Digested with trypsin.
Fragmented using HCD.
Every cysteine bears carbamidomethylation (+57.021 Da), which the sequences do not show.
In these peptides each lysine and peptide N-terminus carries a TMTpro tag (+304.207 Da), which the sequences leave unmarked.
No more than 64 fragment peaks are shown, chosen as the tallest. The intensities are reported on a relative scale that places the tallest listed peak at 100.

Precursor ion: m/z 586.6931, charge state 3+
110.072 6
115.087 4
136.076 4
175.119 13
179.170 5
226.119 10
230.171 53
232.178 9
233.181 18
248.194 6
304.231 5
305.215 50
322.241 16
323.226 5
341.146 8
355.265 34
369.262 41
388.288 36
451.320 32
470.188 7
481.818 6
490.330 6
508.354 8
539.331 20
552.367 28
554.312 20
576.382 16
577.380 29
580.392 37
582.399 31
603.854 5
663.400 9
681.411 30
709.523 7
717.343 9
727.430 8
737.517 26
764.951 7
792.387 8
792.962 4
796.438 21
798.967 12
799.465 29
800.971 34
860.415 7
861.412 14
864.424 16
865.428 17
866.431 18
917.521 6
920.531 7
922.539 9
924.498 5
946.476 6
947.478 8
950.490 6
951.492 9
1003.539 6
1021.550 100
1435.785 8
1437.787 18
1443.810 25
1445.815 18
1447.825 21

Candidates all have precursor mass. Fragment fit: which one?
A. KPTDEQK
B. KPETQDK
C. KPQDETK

The answer is C. For the b and y ions, the match counts are 5 for A, 5 for B and 11 for C.

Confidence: confident
Peak labels:
451.320	y1
552.367	y2
681.411	y3
796.438	y4
924.498	y5
1021.550	y6
737.517	b1
369.262	b1(2+)
481.818	b3(2+)
539.331	b4(2+)
603.854	b5(2+)
663.400	y3-H2O
1003.539	y6-H2O
709.523	a1
341.146	int(PQD)
470.188	int(PQDE)
305.215	tag ion